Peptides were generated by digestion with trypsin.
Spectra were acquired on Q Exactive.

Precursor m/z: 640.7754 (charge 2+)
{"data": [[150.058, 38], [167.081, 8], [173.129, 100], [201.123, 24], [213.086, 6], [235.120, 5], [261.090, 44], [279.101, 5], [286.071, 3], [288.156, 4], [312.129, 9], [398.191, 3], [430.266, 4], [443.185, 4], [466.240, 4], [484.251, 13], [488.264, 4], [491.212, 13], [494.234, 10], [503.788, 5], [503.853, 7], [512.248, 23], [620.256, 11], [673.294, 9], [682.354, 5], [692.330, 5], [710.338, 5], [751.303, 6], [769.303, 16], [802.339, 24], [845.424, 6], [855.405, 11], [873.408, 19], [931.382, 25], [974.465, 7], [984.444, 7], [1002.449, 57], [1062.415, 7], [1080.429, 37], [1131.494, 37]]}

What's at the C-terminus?
M, methionine.

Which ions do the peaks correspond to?
150.058  y(1) +M
279.101  y(2) +E
769.303  y(6)
1080.429  y(9) +SSH
201.123  b(2) +TV
288.156  b(3) +S
512.248  b(5) +SH
710.338  b(7) +PT
873.408  b(8) +Y
1002.449  b(9) +E
1131.494  b(10) +E
261.090  y(2)-H2O
751.303  y(6)-H2O
1062.415  y(9)-H2O
494.234  b(5)-H2O
692.330  b(7)-H2O
855.405  b(8)-H2O
984.444  b(9)-H2O
173.129  a(2)
484.251  a(5)
682.354  a(7)
235.120  internal-HP
312.129  internal-SSH
491.212  internal-PTYE
620.256  internal-PTYEE

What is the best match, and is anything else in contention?
TVSSHPTYEEM 99%

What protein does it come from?
Histone H1.1 (At1g06760, P26568), residues 58 to 68 (not unique: other genes encoding it, 2).

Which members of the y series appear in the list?
y1, y2, y6 and y9.